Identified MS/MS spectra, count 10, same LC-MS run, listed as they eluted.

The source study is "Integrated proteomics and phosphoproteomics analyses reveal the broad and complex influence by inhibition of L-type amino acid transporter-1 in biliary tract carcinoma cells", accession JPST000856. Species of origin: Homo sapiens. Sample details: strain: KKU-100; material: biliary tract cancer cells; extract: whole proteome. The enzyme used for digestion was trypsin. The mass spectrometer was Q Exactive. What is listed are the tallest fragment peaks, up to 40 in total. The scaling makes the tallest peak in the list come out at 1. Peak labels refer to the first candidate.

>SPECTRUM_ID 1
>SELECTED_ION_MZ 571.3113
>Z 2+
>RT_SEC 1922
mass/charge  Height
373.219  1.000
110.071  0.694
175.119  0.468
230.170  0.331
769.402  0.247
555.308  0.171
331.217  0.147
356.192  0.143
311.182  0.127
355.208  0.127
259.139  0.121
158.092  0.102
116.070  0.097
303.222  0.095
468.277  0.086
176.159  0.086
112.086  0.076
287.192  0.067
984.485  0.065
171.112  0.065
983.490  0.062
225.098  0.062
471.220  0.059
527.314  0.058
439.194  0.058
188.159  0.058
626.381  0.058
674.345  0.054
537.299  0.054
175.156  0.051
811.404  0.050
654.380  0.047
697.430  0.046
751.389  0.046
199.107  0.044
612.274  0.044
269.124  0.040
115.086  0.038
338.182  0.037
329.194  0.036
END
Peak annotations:
  110.07 immonium H
  112.09 immonium R-17
  158.09 y1-17
  171.11 int PT-28
  175.12 y1
  199.11 int PT
  225.10 int HS
  230.17 tag ion
  259.14 y2-17
  303.22 a1
  331.22 b1
  355.21 y3-18
  356.19 y3-17
  373.22 y3
  439.19 int HSVD
  468.28 b2
  471.22 y4-17
  527.31 a3
  537.30 b3-18
  555.31 b3
  626.38 a4
  654.38 b4
  674.35 y6
  751.39 b5-18
  769.40 b5
  811.40 y7
ID: [TMT6plex]-THSVDPTR - near certain, 99%
Mods: a TMT 6/10/11-plex tag on the N-terminus | Matched intensity: 84% | Protein's organism: Homo sapiens

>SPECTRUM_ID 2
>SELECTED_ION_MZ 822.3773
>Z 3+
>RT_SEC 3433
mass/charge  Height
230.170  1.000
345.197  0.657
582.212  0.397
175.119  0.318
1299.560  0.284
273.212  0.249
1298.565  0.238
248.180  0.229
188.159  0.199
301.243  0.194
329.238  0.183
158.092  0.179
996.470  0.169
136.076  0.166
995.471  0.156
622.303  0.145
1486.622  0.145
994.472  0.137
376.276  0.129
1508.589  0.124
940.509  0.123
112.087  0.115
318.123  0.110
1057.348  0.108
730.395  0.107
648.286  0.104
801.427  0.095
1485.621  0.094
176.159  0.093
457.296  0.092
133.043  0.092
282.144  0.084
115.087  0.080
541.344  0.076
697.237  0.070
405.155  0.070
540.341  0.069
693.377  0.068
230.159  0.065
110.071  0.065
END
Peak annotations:
  112.09 immonium R-17
  133.04 immonium C(cam)
  158.09 y1-17
  175.12 y1
  230.17 tag ion
  282.14 int PPS
  301.24 a1
  318.12 y2-17
  329.24 b1
  405.16 y3-17
  457.30 b2
  582.21 y4
  697.24 y5
  730.40 b5
  801.43 b6
  940.51 b7-17
  1057.35 y8
  1508.59 y13
ID: [TMT6plex]-VQEGSARPPSAVAC[Carbamidomethyl]EDC[Carbamidomethyl]SC[Carbamidomethyl]R - very likely, 90%
Mods: a TMT 6/10/11-plex tag on the N-terminus, carbamidomethylation on C14, carbamidomethylation on C17 and carbamidomethylation on C19 | Matched intensity: 49% | Protein's organism: Homo sapiens

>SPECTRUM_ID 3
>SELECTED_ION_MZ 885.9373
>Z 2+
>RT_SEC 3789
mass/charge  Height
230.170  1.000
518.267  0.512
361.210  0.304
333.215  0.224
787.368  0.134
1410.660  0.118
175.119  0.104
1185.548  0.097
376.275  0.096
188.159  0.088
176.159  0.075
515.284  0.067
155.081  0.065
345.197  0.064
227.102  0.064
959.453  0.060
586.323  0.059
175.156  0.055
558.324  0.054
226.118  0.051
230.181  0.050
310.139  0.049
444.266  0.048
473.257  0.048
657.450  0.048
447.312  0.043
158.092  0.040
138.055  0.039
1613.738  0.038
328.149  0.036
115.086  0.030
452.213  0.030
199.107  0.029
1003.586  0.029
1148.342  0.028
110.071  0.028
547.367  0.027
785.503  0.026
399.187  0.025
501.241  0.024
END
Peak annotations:
  155.08 int PG
  158.09 y1-17
  175.12 y1
  199.11 int PE-28
  226.12 int PGA
  227.10 int PE
  230.17 tag ion
  310.14 int PET-18
  328.15 int PET
  333.22 a1
  361.21 b1
  399.19 int APET
  452.21 int PGAPE
  501.24 y6-17
  515.28 b3
  518.27 y6
  558.32 a4
  586.32 b4
  787.37 y9
  959.45 y11
  1185.55 y13
  1410.66 y16
ID: [TMT6plex]-MPGAPETAPGDGAGASR - very likely, 90%
Mods: a TMT 6/10/11-plex tag on the N-terminus | Matched intensity: 79% | Protein's organism: Homo sapiens

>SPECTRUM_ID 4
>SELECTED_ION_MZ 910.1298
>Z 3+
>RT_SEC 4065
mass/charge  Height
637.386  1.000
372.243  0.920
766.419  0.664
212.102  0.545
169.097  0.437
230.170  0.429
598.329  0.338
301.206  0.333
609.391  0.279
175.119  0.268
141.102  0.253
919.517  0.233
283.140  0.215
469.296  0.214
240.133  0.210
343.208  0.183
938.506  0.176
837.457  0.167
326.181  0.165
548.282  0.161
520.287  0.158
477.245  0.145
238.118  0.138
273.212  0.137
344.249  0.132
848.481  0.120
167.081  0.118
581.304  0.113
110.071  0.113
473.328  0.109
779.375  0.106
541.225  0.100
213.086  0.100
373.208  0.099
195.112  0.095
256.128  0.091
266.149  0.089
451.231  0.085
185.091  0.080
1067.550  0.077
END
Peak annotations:
  141.10 int AP-28
  169.10 int AP
  175.12 y1
  195.11 int PP
  212.10 int PN
  230.17 tag ion
  238.12 int PGT-18
  240.13 int APA
  256.13 int PGT
  266.15 int APP
  273.21 a1
  283.14 int APN
  301.21 b1
  326.18 y3-17
  343.21 y3
  344.25 a2
  372.24 b2
  451.23 int PAPNA
  469.30 b3
  477.25 int PPAPN
  541.23 int PAAGED
  548.28 int PPAPNA
  581.30 y6-17
  598.33 y6
  609.39 a5
  637.39 b5
  766.42 y8
  837.46 y9
  848.48 b7
  919.52 b8
  938.51 y10
  1067.55 y11
ID: [TMT6plex]-AAPPAPNAPAAGEDTTETAPAPGTPAR - near certain, 99%
Mods: a TMT 6/10/11-plex tag on the N-terminus | Matched intensity: 91% | Protein's organism: Homo sapiens

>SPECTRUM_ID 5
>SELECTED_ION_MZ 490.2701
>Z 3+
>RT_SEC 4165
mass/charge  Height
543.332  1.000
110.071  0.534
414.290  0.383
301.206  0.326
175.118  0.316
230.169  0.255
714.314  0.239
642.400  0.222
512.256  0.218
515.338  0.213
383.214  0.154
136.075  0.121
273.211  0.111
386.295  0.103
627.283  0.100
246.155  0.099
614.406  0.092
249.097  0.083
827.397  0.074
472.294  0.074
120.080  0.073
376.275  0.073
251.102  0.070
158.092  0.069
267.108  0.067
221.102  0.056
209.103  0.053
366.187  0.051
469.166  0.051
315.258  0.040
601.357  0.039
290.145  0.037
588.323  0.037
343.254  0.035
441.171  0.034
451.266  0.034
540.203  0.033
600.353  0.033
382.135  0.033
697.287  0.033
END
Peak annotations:
  110.07 immonium H
  158.09 y1-17
  175.12 y1
  209.10 int HA
  230.17 tag ion
  246.16 y2
  249.10 int EH-18
  267.11 int EH
  273.21 a1
  301.21 b1
  366.19 y3-17
  382.14 int DEH
  383.21 y3
  386.30 a2
  414.29 b2
  469.17 int SDEH
  512.26 y4
  515.34 a3
  543.33 b3
  614.41 a4
  627.28 y5
  642.40 b4
  697.29 y6-17
  714.31 y6
  827.40 y7
ID: [TMT6plex]-AIEVLSDEHAR - near certain, 99%
Mods: a TMT 6/10/11-plex tag on the N-terminus | Matched intensity: 86% | Protein's organism: Homo sapiens

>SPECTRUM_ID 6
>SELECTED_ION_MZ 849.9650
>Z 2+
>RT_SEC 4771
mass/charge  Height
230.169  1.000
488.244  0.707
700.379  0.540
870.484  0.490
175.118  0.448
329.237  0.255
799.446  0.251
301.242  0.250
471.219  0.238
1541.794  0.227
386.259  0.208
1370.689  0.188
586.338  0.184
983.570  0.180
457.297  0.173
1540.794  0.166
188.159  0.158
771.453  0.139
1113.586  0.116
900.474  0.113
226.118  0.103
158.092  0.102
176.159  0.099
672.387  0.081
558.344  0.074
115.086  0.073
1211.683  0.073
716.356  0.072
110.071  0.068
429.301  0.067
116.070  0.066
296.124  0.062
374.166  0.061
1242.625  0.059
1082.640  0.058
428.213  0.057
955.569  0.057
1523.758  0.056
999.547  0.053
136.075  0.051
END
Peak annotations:
  158.09 y1-17
  175.12 y1
  230.17 tag ion
  301.24 a1
  329.24 b1
  374.17 y3-17
  386.26 b2
  429.30 a3
  457.30 b3
  471.22 y4-17
  488.24 y4
  558.34 a4
  586.34 b4
  672.39 a5
  700.38 b5
  716.36 y6
  771.45 a6
  799.45 b6
  870.48 b7
  900.47 y8
  955.57 a8
  983.57 b8
  999.55 y9
  1082.64 b9
  1113.59 y10
  1211.68 b10
  1242.63 y11
  1370.69 y13
ID: [TMT6plex]-VGAENVAIVEPSER - near certain, 99%
Mods: a TMT 6/10/11-plex tag on the N-terminus | Matched intensity: 84% | Protein's organism: Homo sapiens

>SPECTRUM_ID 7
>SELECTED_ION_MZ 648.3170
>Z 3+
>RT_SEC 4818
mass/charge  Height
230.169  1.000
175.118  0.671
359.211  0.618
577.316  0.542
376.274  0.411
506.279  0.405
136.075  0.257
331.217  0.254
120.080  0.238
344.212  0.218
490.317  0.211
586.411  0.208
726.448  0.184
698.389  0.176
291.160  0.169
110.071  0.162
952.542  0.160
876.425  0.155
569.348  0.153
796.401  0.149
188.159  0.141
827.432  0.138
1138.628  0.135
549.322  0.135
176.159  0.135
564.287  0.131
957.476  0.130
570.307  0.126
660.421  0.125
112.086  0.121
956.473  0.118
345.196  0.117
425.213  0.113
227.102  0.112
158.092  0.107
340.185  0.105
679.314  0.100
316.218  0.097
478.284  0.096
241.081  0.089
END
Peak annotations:
  112.09 immonium R-17
  120.08 immonium F
  136.08 immonium Y
  158.09 y1-17
  175.12 y1
  230.17 tag ion
  291.16 y4^2
  331.22 y2
  359.21 b1
  478.28 a2
  506.28 b2
  549.32 a3
  564.29 y4-17
  577.32 b3
  679.31 y5-17
  876.43 b6
ID: [TMT6plex]-EFAPSDEELDSYRR - near certain, 99%
Mods: a TMT 6/10/11-plex tag on the N-terminus | Matched intensity: 57% | Protein's organism: Homo sapiens
Likely interfering peptide: [TMT6plex]-EPIEEEPTGAGLNK[TMT6plex], charge 3, m/z 648.02; its peaks: y1 376.27, y2 490.32, b3 569.35, y4 660.42, b4 698.39, b5 827.43, b6 956.47

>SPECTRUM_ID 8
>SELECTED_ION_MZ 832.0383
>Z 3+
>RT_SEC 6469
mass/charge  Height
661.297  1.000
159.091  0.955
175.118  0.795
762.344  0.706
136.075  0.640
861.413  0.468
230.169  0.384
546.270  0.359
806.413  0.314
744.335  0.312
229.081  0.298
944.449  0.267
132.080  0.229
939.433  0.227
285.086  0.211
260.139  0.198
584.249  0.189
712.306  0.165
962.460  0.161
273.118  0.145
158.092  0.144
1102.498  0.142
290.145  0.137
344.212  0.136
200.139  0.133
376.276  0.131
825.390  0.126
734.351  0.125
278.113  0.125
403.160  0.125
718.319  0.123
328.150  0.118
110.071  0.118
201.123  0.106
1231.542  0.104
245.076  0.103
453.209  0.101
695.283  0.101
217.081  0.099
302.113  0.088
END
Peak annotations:
  136.08 immonium Y
  158.09 y1-17
  159.09 immonium W
  175.12 y1
  201.12 int TV
  217.08 int DT
  230.17 tag ion
  245.08 int DE
  273.12 y2-17
  278.11 int YN
  290.15 y2
  302.11 int WD
  344.21 b1
  403.16 int TWD
  453.21 y3
  546.27 b3
  584.25 y4
  661.30 b4
  695.28 y5-17
  712.31 y5
  734.35 a5
  744.34 b5-18
  762.34 b5
  825.39 y6
  861.41 b6
  939.43 y7
  944.45 b7-18
  962.46 b7
  1102.50 y8
  1231.54 y9
ID: [TMT6plex]-NSDDTVTWDEYNIQMYDR - near certain, 99%
Mods: a TMT 6/10/11-plex tag on the N-terminus | Matched intensity: 82% | Protein's organism: Homo sapiens

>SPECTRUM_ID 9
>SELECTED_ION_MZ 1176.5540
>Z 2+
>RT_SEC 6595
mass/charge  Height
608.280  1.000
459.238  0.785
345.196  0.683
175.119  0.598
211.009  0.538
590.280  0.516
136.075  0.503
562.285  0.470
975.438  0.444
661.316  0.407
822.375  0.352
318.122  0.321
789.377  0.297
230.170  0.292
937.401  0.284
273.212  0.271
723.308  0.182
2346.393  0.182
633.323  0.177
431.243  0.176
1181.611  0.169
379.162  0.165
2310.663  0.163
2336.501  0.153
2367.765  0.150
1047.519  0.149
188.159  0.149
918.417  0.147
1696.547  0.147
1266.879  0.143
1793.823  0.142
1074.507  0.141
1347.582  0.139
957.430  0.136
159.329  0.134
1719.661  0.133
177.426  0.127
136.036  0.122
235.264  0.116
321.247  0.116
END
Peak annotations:
  175.12 y1
  230.17 tag ion
  318.12 y2-17
  345.20 b1
  431.24 a2
  459.24 b2
  562.29 a3
  590.28 b3
  608.28 y5
  633.32 a4
  661.32 b4
  723.31 y6
  789.38 b5
  822.38 y7
  918.42 b6
  937.40 y8
  957.43 b7-18
  975.44 b7
  1074.51 b8
ID: [TMT6plex]-DNMAQEGVILDDVDSSVC[Carbamidomethyl]R - near certain, 99%
Mods: a TMT 6/10/11-plex tag on the N-terminus and carbamidomethylation on C18 | Matched intensity: 65% | Protein's organism: Homo sapiens

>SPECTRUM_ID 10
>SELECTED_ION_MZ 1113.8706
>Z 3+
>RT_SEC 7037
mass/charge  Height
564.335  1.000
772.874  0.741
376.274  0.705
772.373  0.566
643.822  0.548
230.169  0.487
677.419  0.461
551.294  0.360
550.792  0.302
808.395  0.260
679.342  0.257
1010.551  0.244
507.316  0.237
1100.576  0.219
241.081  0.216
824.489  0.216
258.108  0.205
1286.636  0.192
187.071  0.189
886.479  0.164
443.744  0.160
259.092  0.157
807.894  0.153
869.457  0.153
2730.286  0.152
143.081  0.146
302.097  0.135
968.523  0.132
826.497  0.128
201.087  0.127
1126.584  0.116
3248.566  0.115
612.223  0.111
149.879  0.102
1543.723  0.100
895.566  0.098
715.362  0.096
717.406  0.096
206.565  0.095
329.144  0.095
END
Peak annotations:
  143.08 int AA
  187.07 int DA
  201.09 int AE
  230.17 tag ion
  241.08 int EE-18
  258.11 int ADA
  259.09 int EE
  302.10 int DAD
  329.14 int ADAA
  376.27 y1
  443.74 b5^2
  507.32 y2
  550.79 b7^2
  551.29 b7^2 13C
  564.34 y3
  643.82 b9^2
  677.42 y4
  679.34 b10^2
  772.37 b12^2
  772.87 b12^2 13C
  807.89 b13^2
  808.40 b13^2 13C
  824.49 y5
  869.46 b5-17
  886.48 b5
  968.52 b6-17
  1010.55 y7
  1100.58 b7
  1286.64 b9
ID: [TMT6plex]-LREEEVDADAADAAAAEEEDGEFLGMK[TMT6plex] - very likely, 90%
Mods: a TMT 6/10/11-plex tag on the N-terminus and a TMT 6/10/11-plex tag on K27 | Matched intensity: 88% | Protein's organism: Homo sapiens